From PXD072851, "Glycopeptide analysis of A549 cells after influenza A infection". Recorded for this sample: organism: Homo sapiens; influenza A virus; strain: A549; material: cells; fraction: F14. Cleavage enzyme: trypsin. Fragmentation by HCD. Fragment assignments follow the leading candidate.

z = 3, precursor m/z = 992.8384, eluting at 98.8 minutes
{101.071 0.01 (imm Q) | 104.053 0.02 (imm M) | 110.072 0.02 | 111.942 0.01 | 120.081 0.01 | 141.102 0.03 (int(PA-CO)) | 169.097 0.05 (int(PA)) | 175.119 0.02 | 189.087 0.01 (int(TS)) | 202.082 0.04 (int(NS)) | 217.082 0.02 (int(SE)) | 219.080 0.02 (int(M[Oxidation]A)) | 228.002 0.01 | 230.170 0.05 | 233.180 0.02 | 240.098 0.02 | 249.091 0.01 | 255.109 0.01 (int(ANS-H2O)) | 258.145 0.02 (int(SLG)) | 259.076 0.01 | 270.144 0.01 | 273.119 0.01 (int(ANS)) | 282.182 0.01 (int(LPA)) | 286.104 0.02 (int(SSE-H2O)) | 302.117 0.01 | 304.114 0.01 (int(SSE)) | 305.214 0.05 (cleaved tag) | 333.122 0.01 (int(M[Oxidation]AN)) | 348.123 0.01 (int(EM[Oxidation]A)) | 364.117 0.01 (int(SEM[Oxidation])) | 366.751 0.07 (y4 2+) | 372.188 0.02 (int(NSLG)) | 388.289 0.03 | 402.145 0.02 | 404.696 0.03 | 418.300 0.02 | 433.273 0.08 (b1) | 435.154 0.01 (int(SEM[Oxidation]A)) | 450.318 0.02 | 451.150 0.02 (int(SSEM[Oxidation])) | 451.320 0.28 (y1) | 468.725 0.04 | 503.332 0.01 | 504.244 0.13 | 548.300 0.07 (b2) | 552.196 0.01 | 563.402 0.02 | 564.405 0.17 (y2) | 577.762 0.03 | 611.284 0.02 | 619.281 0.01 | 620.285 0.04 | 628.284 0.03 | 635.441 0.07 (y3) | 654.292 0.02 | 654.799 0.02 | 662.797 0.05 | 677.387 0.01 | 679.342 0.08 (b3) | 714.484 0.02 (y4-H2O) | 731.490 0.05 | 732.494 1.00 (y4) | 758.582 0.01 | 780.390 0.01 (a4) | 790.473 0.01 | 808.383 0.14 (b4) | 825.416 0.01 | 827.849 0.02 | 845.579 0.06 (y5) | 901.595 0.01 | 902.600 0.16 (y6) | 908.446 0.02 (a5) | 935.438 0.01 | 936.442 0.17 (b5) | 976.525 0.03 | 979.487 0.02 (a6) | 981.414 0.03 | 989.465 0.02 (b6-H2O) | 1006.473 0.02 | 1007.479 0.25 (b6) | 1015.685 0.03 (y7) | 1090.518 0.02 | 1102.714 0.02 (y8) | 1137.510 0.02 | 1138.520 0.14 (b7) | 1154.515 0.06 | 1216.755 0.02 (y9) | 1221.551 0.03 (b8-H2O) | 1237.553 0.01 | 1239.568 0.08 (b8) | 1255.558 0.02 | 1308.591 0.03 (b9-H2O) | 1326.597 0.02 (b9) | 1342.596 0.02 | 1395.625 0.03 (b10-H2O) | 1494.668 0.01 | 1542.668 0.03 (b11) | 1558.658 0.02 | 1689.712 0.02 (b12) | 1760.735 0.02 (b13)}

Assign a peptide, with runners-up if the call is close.
[TMTpro]-QDMEQAMTSSEM[Oxidation]ANSLGLPALK[TMTpro], 98%

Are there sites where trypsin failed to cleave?
No, none.